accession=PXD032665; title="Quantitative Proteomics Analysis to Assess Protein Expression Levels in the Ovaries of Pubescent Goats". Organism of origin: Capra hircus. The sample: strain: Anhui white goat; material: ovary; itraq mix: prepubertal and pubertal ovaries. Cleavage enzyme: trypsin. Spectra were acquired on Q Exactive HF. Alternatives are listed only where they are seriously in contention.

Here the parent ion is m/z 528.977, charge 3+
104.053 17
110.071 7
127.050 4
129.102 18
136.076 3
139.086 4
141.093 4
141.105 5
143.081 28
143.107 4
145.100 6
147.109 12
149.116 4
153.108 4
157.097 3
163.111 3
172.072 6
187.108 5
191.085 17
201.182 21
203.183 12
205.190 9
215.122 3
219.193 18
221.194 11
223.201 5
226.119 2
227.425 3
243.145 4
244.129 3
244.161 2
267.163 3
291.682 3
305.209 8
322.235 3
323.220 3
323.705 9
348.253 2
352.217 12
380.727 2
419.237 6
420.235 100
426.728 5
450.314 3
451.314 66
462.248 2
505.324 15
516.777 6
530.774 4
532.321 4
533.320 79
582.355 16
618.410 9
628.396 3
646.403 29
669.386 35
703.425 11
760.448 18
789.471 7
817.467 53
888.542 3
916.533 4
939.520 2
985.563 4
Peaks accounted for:
451.314,y1+
582.355,y2+
291.682,y2++
669.386,y3+
939.520,y7+
420.235,b1+
533.320,b2+
646.403,b3+
703.425,b4+
760.448,b5+
817.467,b6+
916.533,b7+
628.396,b3-H2O+
985.563,b8-H2O+
505.324,a2+
618.410,a3+
789.471,a6+
888.542,a7+
129.102,internal GV-CO
157.097,internal GV
172.072,internal GGG
187.108,internal VS
226.119,internal GVS-H2O
244.129,internal GVS
104.053,immonium M
305.209,whole tag
Peptide call: [iTRAQ8plex]-DLLGGGVSMK[iTRAQ8plex]
Probability: 99%
Competing matches: none
Modified residues: an iTRAQ 8-plex tag on the N-terminus and an iTRAQ 8-plex tag on K10
Calculated monoisotopic mass: 1583.9166 Da
Neutral mass: 1583.909 Da
Order not fixed by the main ion series: none